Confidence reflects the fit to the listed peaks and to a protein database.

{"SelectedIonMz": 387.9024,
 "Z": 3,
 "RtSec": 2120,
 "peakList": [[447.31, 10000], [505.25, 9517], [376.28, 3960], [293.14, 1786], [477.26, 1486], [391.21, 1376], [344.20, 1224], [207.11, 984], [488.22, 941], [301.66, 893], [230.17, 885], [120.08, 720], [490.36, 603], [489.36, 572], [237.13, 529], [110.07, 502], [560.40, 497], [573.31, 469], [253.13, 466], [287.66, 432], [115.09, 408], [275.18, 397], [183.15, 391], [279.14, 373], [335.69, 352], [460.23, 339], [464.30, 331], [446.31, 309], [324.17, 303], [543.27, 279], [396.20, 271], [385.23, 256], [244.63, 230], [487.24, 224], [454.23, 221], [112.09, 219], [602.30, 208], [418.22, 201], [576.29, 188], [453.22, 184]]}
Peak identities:
376.28: y1+
447.31: y2+
560.40: y3+
464.30: y6++
391.21: b3+
505.25: b4+
253.13: b4++
602.30: b5+
301.66: b5++
487.24: b4-H2O+
488.22: b4-NH3+
293.14: b5-NH3++
207.11: a2+
477.26: a4+
418.22: FRN internal
112.09: imm. R-NH3
120.08: imm. F
230.17: tag ion
Candidate: SFRNPLAK(+229.16) (confidence 0.99)
Mods: a TMT 6/10/11-plex tag on K8
Molecular formula: C50[13C]4H89N14[15N]O13
Intensity explained: 80%
Backbone bonds with an ion: 6 of 7
Source protein: Alpha-enolase (Eno1, P17182)
Taxon: Mus musculus
Stretches of unproven order: S1-F2

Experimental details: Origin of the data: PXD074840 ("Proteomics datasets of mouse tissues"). The sample was taken from Mus musculus. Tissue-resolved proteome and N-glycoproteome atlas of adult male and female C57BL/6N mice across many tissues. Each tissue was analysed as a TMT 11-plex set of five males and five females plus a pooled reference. Conditions of this sample: strain: C57BL/6N; sex: male and female mixed in TMT set. Digested with trypsin. Fragment spectra were generated by HCD and measured on Orbitrap Exploris 240.